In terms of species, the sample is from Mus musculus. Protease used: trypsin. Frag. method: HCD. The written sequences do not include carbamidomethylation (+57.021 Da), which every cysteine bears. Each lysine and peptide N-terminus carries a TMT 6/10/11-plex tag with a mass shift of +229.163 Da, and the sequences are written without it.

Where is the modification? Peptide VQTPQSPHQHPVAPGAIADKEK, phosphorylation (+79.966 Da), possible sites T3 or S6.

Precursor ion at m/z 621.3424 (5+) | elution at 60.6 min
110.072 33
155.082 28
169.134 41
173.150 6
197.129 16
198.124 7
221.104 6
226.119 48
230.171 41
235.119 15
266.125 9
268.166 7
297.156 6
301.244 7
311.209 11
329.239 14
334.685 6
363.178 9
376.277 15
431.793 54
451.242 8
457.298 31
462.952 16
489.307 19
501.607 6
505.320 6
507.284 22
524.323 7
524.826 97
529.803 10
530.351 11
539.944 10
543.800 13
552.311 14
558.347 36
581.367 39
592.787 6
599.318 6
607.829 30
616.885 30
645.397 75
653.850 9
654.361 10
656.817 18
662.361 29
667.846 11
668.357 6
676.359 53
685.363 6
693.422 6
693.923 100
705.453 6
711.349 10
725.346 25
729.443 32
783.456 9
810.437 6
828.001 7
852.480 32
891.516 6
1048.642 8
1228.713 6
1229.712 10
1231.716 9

When tested against b3 at 558.347 and b5 at 783.456, the placement at S6 holds and the placement at T3 does not. The modification is placed on S6, which gives VQTPQS(+79.97)PHQHPVAPGAIADKEK.

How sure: confident
Matched peaks: 376.277 y1; 505.320 y2; 431.793 y3^2; 489.307 y4^2; 1048.642 y5; 524.826 y5^2; 581.367 y6^2; 616.885 y7^2; 645.397 y8^2; 693.923 y9^2; 462.952 y9^3; 729.443 y10^2; 329.239 b1; 457.298 b2; 558.347 b3; 783.456 b5; 592.787 b8^2; 656.817 b9^2; 725.346 b10^2; 852.480 b6-98; 543.800 b8-98^2; 607.829 b9-98^2; 676.359 b10-98^2; 301.244 a1; 530.351 a3; 155.082 int PG; 169.134 int PV-28; 197.129 int PV; 198.124 int PQ-28; 226.119 int PQ; 235.119 int PH; 266.125 int HQ; 268.166 int PVA; 297.156 int APGA; 363.178 int PHQ; 110.072 imm. H; 230.171 intact tag